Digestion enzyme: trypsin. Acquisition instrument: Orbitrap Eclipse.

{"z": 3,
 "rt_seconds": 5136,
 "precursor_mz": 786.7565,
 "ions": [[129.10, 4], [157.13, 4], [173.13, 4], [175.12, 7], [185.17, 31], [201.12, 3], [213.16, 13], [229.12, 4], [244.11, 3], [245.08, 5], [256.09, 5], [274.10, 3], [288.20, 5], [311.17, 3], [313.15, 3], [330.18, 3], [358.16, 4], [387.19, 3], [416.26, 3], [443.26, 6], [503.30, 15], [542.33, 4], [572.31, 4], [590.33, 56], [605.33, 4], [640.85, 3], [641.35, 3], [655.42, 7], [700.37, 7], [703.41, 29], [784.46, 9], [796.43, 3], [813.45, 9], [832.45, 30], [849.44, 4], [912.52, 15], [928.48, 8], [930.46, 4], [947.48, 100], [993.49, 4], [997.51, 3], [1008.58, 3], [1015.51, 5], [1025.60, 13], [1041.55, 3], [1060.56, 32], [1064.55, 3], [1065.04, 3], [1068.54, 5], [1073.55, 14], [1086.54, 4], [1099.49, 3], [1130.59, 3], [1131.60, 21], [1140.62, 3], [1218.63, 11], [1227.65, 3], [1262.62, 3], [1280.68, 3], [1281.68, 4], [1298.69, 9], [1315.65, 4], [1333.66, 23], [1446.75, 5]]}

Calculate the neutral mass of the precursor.
From (m/z − 1.00728) × 3 we get 2357.248 Da.

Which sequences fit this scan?
VLSNKIEQLN[Deamidated]SAIDEISSQLR (0.99)

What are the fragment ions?
int LS-CO at 173.13, y1 at 175.12, a2 at 185.17, int LS at 201.12, b2 at 213.16, int LN[Deamidated] at 229.12, int DE at 245.08, int N[Deamidated]SA-H2O at 256.09, int N[Deamidated]SA at 274.10, y2 at 288.20, int SNK at 330.18, int IDE at 358.16, int LN[Deamidated]SA at 387.19, y3 at 416.26, int LSNK at 443.26, y4 at 503.30, b5 at 542.33, y5 at 590.33, b11-H2O 2+ at 605.33, b12-H2O 2+ at 640.85, b12-NH3 2+ at 641.35, b6 at 655.42, y6 at 703.41, b7 at 784.46, y7 at 832.45, b8 at 912.52, y8-NH3 at 930.46, y8 at 947.48, b9-NH3 at 1008.58, b9 at 1025.60, y9 at 1060.56, y19-H2O 2+ at 1064.55, y19-NH3 2+ at 1065.04, y19 2+ at 1073.55, y10 at 1131.60, b10 at 1140.62, y11 at 1218.63, b11 at 1227.65, b12-H2O at 1280.68, b12-H2O iso1 at 1281.68, b12 at 1298.69, y12-H2O at 1315.65, y12 at 1333.66, y13 at 1446.75

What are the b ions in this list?
b2, b5, b6, b7, b8, b9, b10, b11 and b12.